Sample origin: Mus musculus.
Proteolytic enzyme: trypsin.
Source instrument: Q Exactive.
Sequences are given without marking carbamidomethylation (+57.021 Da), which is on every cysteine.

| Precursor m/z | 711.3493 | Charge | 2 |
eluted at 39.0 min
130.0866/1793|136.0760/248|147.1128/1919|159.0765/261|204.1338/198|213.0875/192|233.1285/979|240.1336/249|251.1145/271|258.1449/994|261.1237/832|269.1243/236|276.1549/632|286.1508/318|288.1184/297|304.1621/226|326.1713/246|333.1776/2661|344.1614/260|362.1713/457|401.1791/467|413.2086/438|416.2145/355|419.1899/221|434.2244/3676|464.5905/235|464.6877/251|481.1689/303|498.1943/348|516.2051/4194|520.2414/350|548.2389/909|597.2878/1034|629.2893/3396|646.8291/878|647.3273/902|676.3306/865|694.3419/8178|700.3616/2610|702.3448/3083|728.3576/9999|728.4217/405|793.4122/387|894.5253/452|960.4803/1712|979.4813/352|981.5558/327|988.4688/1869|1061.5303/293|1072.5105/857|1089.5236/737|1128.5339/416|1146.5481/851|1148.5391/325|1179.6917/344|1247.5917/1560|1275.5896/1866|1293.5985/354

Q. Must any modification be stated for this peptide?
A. No modifications to list.

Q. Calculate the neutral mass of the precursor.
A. 1420.684 Da, the result of (m/z minus 1.00728) times 2.

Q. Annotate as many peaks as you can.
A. 147.1128: y1, 276.1549: y2, 333.1776: y3, 434.2244: y4, 597.2878: y5, 694.3419: y6, 793.4122: y7, 646.8291: y11 2+, 286.1508: b2, 401.1791: b3, 516.2051: b4, 629.2893: b5, 728.3576: b6, 413.2086: b7 2+, 988.4688: b8, 1089.5236: b9, 1146.5481: b10, 1275.5896: b11, 130.0866: y1-NH3, 258.1449: y2-H2O, 416.2145: y4-H2O, 676.3306: y6-H2O, 269.1243: b2-NH3, 498.1943: b4-H2O, 1128.5339: b10-H2O, 700.3616: a6, 960.4803: a8, 1061.5303: a9, 1247.5917: a11, 702.3448: prec-H2O 2+, 159.0765: internal TG, 233.1285: internal PY-CO, 261.1237: internal PY, 288.1184: internal TGE, 344.1614: internal PYT-H2O, 362.1713: internal PYT, 419.1899: internal PYTG, 548.2389: internal PYTGE, 136.0760: imm Y, 647.3273: y11 2+ iso1

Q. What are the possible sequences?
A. ERDDLVPYTGEK
Chance of being right: 0.99

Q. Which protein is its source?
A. Tropomodulin-4 (Tmod4, Q9JLH8), residues 81 to 92.